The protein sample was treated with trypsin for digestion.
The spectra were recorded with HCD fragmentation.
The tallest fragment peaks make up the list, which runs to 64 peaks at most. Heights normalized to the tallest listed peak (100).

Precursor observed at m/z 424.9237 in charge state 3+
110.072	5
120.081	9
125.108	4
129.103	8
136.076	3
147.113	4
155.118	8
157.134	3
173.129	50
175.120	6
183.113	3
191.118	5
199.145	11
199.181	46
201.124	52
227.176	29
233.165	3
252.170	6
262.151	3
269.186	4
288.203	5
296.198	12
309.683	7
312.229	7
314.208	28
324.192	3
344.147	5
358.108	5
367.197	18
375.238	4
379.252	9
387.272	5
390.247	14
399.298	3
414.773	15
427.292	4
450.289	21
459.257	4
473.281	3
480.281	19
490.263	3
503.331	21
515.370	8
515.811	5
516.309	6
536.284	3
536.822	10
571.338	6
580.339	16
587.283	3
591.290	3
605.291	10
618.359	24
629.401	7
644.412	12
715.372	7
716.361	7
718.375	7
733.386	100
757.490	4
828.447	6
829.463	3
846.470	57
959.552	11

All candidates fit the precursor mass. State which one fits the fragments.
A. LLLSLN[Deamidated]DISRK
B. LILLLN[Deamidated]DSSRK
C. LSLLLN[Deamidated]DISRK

C. For the b and y ions, the match counts are 12 for A, 4 for B and 16 for C.

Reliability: 99%
Peaks accounted for: y1-H2O 129.103, y1 147.113, a2 173.129, b2-H2O 183.113, internal LL-CO 199.181, b2 201.124, internal LL 227.176, y4++ 252.170, b3-H2O 296.198, y5++ 309.683, b3 314.208, internal LN[Deamidated]D 344.147, y6++ 367.197, y3 390.247, a4 399.298, b4 427.292, y8++ 480.281, y4 503.331, y9++ 536.822, y10-H2O++ 571.338, y10++ 580.339, y5 618.359, y6-H2O 715.372, y6-NH3 716.361, y6 733.386, y7 846.470, y8 959.552